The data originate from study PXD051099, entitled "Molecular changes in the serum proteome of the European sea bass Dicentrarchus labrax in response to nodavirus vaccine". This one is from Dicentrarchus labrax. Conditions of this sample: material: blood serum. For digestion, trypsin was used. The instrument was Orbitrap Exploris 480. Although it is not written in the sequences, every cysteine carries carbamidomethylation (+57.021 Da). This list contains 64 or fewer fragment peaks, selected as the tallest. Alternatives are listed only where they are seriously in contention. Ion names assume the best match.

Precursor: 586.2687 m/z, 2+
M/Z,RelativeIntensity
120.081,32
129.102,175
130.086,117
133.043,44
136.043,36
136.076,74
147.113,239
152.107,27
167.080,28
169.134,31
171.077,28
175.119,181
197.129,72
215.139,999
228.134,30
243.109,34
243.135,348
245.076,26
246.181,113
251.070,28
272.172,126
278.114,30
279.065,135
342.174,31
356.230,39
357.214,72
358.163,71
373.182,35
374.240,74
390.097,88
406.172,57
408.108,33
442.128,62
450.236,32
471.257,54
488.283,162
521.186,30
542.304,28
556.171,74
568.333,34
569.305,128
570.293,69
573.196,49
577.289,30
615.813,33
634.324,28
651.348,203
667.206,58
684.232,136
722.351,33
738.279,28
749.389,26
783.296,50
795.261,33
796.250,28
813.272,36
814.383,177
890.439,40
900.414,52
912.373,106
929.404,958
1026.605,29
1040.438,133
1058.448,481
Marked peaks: 147.113 = y1, 246.181 = y2, 374.240 = y3, 488.283 = y4, 651.348 = y5, 814.383 = y6, 929.404 = y7, 1058.448 = y8, 243.135 = b2, 358.163 = b3, 521.186 = b4, 129.102 = y1-H2O, 130.086 = y1-NH3, 356.230 = y3-H2O, 357.214 = y3-NH3, 471.257 = y4-NH3, 634.324 = y5-NH3, 912.373 = y7-NH3, 1040.438 = y8-H2O, 215.139 = a2, 228.134 = int. QV, 243.109 = int. NQ, 245.076 = int. ED, 251.070 = int. DM[Dioxidation]-CO, 278.114 = int. YN, 279.065 = int. DM[Dioxidation], 390.097 = int. EDM[Dioxidation]-H2O, 406.172 = int. YNQ, 408.108 = int. EDM[Dioxidation], 442.128 = int. DM[Dioxidation]Y, 556.171 = int. DM[Dioxidation]YN, 136.076 = Imm-Y
Assignment: LEDM[Dioxidation]YNQVK, very likely, 90%
Mods: dioxidation on M4; Chemical formula: C49H78N12O19S; Precursor mass error: +0.1 ppm; Intensity explained: 76%; From protein: Apolipoprotein A-I (LOC127362115, A0A8P4GDQ8); Measured neutral mass: 1170.523 Da; Order taken from the database: none